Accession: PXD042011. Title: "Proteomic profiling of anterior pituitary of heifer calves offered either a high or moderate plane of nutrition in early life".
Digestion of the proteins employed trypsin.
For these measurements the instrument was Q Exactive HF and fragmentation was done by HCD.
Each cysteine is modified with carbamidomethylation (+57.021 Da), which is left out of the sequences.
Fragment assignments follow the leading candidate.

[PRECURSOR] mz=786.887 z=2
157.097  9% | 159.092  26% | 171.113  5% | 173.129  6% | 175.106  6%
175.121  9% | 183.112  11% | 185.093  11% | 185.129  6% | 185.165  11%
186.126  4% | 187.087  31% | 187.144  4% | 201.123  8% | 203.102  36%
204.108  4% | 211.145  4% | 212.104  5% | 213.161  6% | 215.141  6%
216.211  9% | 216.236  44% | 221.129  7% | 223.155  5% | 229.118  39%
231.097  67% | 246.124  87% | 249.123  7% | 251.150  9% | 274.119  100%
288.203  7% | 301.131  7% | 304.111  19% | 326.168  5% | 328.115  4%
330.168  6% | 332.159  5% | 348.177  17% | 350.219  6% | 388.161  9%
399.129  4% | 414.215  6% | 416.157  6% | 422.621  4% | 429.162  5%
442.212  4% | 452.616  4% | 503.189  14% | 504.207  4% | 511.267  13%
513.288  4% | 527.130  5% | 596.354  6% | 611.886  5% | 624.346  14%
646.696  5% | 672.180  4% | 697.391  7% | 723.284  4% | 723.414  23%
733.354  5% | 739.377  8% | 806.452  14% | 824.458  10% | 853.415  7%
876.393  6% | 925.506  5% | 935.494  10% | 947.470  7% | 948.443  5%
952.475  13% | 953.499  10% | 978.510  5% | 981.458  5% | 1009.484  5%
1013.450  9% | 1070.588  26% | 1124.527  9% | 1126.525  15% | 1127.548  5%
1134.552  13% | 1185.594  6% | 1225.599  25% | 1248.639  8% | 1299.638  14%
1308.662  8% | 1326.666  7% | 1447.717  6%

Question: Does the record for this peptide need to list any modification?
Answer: No, there is none to report.

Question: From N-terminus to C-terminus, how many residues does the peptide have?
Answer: Residue count: 13.

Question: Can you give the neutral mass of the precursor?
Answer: It comes to 1571.759 Da, via (m/z − 1.00728) × 2.

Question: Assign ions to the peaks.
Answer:
159.09	imm(W)
229.12	y2-18
246.12	a2
274.12	b2
330.17	y3-18
348.18	y3
350.22	HLV internal
388.16	b3
414.22	LYH internal
416.16	WND internal
503.19	b4
511.27	PLYH internal
624.35	PLYHL internal
697.39	y6
876.39	b7
1013.45	b8
1070.59	y9
1126.53	b9
1225.60	b10
1299.64	y11
1326.67	b11

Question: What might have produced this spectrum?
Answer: SWNDPLYHLVTEV
Match probability: 0.99
Not ruled out: none close

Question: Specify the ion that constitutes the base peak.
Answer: Peak m/z 274.119 -> b2: the first 2 residues (SW), charge 1+.

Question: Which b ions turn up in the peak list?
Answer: b2, b3, b4, b7, b8, b9, b10 and b11.